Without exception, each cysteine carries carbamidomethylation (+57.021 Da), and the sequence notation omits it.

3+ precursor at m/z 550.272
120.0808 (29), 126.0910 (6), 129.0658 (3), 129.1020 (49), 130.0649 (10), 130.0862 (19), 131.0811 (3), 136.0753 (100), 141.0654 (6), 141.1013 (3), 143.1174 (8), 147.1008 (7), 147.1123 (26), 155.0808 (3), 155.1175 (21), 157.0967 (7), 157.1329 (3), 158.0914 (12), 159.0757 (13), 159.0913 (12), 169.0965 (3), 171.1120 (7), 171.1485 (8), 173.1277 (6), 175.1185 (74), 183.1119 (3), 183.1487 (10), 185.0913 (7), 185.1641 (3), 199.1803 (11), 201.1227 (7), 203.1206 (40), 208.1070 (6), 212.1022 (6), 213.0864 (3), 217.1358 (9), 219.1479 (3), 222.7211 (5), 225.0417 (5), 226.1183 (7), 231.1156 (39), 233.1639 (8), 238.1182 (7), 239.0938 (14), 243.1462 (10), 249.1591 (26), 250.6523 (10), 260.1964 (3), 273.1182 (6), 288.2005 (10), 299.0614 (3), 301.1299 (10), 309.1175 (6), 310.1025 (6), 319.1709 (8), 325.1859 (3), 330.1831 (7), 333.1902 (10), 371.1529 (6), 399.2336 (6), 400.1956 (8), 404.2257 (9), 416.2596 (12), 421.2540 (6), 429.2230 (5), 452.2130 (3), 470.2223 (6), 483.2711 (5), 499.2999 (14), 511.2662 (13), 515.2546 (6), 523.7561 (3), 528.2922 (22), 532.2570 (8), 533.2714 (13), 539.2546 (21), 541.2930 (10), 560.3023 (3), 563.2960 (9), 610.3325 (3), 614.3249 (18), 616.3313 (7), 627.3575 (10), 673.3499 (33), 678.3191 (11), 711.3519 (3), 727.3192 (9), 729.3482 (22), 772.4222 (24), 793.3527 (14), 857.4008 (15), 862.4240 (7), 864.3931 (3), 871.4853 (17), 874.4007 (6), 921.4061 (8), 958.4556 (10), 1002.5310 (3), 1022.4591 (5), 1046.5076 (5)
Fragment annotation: y1 +R at 175.1185, y2 +I at 288.2005, y3 +Q at 416.2596, y4 +M(ox) at 563.2960, y5 +D at 678.3191, y6 +D at 793.3527, y7 +A at 864.3931, y8 +G at 921.4061, y9 +T at 1022.4591, b2 +KN at 243.1462, b3 +W at 429.2230, b4 +V at 528.2922, b5 +V at 627.3575, y1-NH3 at 158.0914, y3-NH3 at 399.2336, y4-CH4SO at 499.2999, y5-CH4SO at 614.3249, y9-CH4SO at 958.4556, b2-NH3 at 226.1183, b4-NH3 at 511.2662, b5-NH3 at 610.3325, b13-NH3^2+ at 729.3482, NWV internal at 400.1956, W immonium at 159.0913
Peptide: KNWVVTGADDM(ox)QIR (99%)
Modifications: oxidation on M11
Elemental formula: C70H113N21O23S
Matched intensity: 27%
Species: Mus musculus
Order taken from the database: K1-N2

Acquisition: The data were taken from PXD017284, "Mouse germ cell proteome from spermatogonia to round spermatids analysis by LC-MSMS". The sample was obtained from Mus musculus. The sample: material: male germ cells; fraction: fraction 3. The proteins were cleaved with trypsin. The fragmentation method was HCD, and the measurements were made on Q Exactive HF.